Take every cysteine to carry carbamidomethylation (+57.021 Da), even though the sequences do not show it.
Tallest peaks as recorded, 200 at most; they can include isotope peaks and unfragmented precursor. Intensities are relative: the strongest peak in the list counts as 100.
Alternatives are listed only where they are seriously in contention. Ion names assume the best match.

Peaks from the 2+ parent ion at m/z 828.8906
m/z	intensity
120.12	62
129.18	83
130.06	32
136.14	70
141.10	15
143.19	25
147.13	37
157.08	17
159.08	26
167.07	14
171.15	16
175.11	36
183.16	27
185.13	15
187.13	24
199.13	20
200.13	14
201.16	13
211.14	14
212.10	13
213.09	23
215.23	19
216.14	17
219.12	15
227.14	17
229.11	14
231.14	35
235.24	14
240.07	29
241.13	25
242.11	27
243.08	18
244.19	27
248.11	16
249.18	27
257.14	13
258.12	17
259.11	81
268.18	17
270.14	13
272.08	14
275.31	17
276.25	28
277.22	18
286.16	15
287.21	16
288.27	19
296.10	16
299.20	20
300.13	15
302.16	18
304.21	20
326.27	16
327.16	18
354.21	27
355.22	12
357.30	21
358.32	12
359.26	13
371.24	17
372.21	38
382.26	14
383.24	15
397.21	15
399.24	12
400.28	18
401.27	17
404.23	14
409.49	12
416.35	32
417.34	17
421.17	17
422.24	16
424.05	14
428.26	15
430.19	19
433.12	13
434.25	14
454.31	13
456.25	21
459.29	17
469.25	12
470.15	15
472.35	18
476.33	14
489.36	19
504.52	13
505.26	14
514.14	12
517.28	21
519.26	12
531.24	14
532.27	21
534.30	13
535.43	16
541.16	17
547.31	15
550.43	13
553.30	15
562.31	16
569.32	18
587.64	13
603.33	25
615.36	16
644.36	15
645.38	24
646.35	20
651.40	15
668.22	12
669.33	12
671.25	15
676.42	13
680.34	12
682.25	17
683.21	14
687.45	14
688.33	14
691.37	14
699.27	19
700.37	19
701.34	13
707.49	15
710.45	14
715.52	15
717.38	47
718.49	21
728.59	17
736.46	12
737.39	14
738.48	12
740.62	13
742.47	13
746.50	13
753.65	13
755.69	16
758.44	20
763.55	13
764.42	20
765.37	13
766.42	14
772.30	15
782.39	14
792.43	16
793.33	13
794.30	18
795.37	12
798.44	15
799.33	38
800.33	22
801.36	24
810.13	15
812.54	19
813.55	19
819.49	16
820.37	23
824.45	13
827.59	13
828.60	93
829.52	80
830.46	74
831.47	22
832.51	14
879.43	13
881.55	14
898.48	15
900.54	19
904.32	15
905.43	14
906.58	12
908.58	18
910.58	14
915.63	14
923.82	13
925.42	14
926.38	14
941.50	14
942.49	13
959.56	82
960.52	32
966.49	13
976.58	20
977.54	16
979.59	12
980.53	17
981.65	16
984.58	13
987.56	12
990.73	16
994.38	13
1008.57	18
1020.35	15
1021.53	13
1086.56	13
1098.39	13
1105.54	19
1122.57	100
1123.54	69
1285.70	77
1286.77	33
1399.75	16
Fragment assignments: 175.11 y1, 304.21 y2, 603.33 y5, 717.38 y6, 959.56 y8, 1122.57 y9, 1285.70 y10, 259.11 b2, 372.21 b3, 287.21 y2-NH3, 354.21 b3-H2O, 517.28 b4-H2O, 680.34 b5-H2O, 231.14 a2, 136.14 immonium Y, 718.49 y6 iso1, 960.52 y8 iso1, 1123.54 y9 iso1, 1286.77 y10 iso1
Peptide: EEIYYELNGLEER
Estimated confidence: firm, 99%
Mods: none | Formula: C73H109N17O27 | Monoisotopic mass: 1655.7679 Da | Mass error: -0.7 ppm | Share of listed intensity explained: 20% | Backbone bonds with an ion: 8 of 12 | Protein: Uncharacterized protein (A0A913XP83) | Residues: 287-299 | Order taken from the database: E6-L7, G9-E11

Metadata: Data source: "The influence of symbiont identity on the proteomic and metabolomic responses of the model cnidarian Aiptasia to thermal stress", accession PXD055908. The biological source of the sample is Exaiptasia diaphana. Peptides were produced with trypsin as the protease. The instrument in this experiment was Orbitrap Fusion Lumos; ions were fragmented by HCD. Expect fragment mass errors of up to 0.5 m/z.